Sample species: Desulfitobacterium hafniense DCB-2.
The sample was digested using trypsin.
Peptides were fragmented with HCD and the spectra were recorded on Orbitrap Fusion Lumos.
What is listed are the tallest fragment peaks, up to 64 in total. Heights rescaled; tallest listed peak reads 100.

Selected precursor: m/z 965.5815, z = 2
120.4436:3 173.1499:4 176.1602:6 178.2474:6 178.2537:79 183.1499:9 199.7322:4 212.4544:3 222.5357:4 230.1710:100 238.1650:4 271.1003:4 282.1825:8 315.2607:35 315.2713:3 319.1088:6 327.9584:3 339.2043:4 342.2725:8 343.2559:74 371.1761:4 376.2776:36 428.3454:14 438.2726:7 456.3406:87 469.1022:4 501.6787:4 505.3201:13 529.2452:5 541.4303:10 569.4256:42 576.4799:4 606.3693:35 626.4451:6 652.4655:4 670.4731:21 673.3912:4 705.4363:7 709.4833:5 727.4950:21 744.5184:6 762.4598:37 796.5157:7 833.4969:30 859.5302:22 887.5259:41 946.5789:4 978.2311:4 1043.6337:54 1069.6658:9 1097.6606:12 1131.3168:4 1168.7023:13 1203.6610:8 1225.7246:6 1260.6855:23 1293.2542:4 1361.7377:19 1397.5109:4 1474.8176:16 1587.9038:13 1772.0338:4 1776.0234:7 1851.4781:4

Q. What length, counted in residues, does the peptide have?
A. Length: 14 residues.

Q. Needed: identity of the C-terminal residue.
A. Lysine, symbol K.

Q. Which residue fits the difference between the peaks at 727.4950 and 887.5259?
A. The spacing of 160.0309 matches cysteine (C) with carbamidomethylation, whose residue mass is 160.0306.

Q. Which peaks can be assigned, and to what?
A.
- 376.28: y1 +K(tmt)
- 505.32: y2 +E
- 606.37: y3 +T
- 705.44: y4 +V
- 762.46: y5 +G
- 833.50: y6 +A
- 946.58: y7 +L
- 1043.63: y8 +P
- 1203.66: y9 +C(cam)
- 1260.69: y10 +G
- 1361.74: y11 +T
- 1474.82: y12 +I
- 1587.90: y13 +L
- 343.26: b1 +(tmt)-I
- 456.34: b2 +L
- 569.43: b3 +I
- 670.47: b4 +T
- 727.50: b5 +G
- 887.53: b6 +C(cam)
- 1097.66: b8 +PL
- 1168.70: b9 +A
- 1225.72: b10 +G
- 652.47: b4-H2O
- 709.48: b5-H2O
- 315.26: a1
- 428.35: a2
- 541.43: a3
- 859.53: a6
- 1069.67: a8
- 282.18: internal PLA
- 319.11: internal TGC(cam)
- 339.20: internal PLAG
- 371.18: internal C(cam)PL
- 438.27: internal PLAGV
- 230.17: cleaved tag

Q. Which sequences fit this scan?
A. (tmt)-ILITGC(cam)PLAGVTEK(tmt)
Confidence in the match: very strong